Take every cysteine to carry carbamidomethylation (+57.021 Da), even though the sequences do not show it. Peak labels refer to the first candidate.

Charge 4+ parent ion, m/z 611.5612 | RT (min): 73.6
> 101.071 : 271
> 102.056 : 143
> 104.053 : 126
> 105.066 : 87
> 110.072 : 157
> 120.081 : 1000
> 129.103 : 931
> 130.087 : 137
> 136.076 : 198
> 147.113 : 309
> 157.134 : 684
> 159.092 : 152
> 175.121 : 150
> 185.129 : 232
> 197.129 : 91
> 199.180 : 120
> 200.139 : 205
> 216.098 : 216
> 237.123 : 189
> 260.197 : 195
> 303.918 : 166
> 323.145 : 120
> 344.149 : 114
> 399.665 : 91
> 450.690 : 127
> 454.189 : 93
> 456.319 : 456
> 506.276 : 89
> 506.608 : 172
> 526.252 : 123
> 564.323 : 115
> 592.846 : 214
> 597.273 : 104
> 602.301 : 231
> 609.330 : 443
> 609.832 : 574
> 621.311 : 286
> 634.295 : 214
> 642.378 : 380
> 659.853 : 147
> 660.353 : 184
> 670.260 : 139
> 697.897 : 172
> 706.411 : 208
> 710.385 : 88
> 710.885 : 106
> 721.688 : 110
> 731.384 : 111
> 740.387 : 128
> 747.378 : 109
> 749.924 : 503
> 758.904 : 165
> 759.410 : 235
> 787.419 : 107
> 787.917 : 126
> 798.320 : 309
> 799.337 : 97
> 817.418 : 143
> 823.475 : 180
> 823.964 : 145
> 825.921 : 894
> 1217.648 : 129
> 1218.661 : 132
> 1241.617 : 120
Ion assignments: y_1 = 147.11; y_2 = 260.20; y_4 = 456.32; y_10++ = 592.85; y_11++ = 642.38; y_12++ = 706.41; y_13++ = 749.92; b_3 = 323.15; b_4 = 454.19; b_6 = 670.26; b_7 = 798.32; b_7++ = 399.67; y_1-H2O = 129.10; y_1-NH3 = 130.09; y_12-NH3++ = 697.90; imm(Q) = 101.07; imm(E) = 102.06; imm(M) = 104.05; imm(H) = 110.07; imm(F) = 120.08
Best match: GQHMSEQFSQVNCLNKVPVLK (firm)
Modifications: only the fixed ones
Chemical formula: C105H171N31O32S2
Matched intensity: 41%
Bonds covered: 11 of 20
Source protein: Glutathione S-transferase theta-2 (Gstt2, Q61133)
Protein positions: 38-58
Species: Mus musculus

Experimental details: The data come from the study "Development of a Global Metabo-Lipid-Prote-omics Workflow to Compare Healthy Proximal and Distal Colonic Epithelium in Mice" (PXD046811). The sample comes from Mus musculus. enzyme=trypsin. The fragmentation method was HCD, and the measurements were made on Q Exactive HF-X.